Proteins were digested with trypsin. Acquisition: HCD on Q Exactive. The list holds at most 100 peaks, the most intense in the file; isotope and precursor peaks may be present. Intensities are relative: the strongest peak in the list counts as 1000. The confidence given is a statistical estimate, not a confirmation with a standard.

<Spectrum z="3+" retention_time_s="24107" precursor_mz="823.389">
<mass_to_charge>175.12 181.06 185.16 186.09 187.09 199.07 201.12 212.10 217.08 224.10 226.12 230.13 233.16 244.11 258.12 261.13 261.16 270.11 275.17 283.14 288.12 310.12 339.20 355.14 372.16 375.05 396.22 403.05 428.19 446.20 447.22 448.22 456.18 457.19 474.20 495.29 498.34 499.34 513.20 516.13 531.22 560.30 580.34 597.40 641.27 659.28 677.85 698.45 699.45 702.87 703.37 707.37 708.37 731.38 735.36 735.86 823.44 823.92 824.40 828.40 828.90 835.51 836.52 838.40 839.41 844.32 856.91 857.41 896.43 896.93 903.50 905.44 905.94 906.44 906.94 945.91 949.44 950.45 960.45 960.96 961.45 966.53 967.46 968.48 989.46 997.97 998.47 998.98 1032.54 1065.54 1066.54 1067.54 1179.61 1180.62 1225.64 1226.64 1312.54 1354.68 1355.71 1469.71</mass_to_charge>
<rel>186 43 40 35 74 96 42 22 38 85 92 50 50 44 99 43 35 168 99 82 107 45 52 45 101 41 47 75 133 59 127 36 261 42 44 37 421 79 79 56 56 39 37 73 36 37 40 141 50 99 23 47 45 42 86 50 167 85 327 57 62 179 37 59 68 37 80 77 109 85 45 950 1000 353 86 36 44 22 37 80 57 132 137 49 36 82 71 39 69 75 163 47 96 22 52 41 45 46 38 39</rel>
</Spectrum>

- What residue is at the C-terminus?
  Arginine, symbol R.

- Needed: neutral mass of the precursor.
  Neutral mass = 3 × (m/z − 1.00728) = 2467.145 Da.

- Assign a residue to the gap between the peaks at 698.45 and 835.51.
  With a residue mass of 137.06, histidine (H) matches the gap of 137.06.

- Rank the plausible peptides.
  ESAWGQPGWDEC[Carbamidomethyl]VMHTVPLIR
Confidence: near certain

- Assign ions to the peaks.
    175.12 y1
  186.09 GQ internal
  199.07 b2-H2O
  201.12 TV internal
  217.08 b2
  226.12 QP internal
  230.13 AW-CO internal
  244.11 WG internal
  258.12 AW internal
  270.11 b3-H2O
  283.14 GQP internal
  288.12 b3
  372.16 WGQ internal
  446.20 a4
  456.18 b4-H2O
  457.19 b4-H2O iso1
  474.20 b4
  498.34 y4
  499.34 y4 iso1
  513.20 b5-H2O
  531.22 b5
  597.40 y5
  641.27 b6-H2O
  659.28 b6
  677.85 y11(2+)
  698.45 y6
  699.45 y6 iso1
  735.36 y12(2+)
  735.86 y12(2+) iso1
  828.40 y13(2+)
  828.90 y13(2+) iso1
  835.51 y7
  836.52 y7 iso1
  856.91 y14(2+)
  857.41 y14(2+) iso1
  896.43 y15-H2O(2+)
  896.93 y15-H2O(2+) iso1
  905.44 y15(2+)
  905.94 y15(2+) iso1
  906.44 y15(2+) iso2
  906.94 y15(2+) iso3
  960.45 y16-H2O(2+)
  960.96 y16-NH3(2+)
  961.45 y16-NH3(2+) iso1
  989.46 y17-NH3(2+)
  997.97 y17(2+)
  998.47 y17(2+) iso1
  998.98 y17(2+) iso2
  1225.64 y10
  1226.64 y10 iso1
  1354.68 y11
  1469.71 y12